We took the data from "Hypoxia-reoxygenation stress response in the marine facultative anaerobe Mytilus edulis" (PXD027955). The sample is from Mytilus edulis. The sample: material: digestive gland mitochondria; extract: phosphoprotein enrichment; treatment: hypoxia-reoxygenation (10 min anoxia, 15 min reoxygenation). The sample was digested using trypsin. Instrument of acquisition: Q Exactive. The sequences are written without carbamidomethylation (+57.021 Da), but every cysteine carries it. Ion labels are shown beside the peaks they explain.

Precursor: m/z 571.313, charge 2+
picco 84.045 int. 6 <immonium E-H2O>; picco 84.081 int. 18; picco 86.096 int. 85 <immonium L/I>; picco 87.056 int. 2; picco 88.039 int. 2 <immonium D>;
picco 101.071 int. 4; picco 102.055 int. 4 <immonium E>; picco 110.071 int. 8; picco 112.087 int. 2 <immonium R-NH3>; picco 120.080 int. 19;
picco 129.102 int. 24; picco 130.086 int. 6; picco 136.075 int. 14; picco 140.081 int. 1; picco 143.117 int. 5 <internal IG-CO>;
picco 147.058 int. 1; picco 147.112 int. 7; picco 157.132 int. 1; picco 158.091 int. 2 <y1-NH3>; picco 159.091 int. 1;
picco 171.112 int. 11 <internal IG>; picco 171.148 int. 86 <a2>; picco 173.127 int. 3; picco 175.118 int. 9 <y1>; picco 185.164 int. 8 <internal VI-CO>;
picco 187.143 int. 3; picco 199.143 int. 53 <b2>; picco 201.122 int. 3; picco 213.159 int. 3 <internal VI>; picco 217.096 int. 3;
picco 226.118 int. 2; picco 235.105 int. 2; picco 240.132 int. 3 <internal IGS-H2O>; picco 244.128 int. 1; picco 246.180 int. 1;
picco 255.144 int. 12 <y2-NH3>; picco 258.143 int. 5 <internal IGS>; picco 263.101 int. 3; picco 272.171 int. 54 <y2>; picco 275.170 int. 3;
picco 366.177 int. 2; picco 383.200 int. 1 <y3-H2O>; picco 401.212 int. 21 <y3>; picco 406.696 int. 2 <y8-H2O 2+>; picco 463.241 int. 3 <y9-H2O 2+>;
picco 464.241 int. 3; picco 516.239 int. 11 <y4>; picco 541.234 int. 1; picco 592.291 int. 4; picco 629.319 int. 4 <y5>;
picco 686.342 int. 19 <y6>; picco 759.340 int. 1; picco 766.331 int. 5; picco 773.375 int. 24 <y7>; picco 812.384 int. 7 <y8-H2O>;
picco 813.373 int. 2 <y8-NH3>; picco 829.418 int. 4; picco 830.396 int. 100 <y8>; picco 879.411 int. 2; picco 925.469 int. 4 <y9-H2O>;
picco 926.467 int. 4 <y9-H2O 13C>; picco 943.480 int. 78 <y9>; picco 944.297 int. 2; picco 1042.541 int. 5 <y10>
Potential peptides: {"VVIGSGLDEPR": 0.99}
Molecular formula: C49H84N14O17 | Theoretical neutral mass: 1140.6139 Da | Explained intensity: 80% | Precursor neutral mass: 1140.611 Da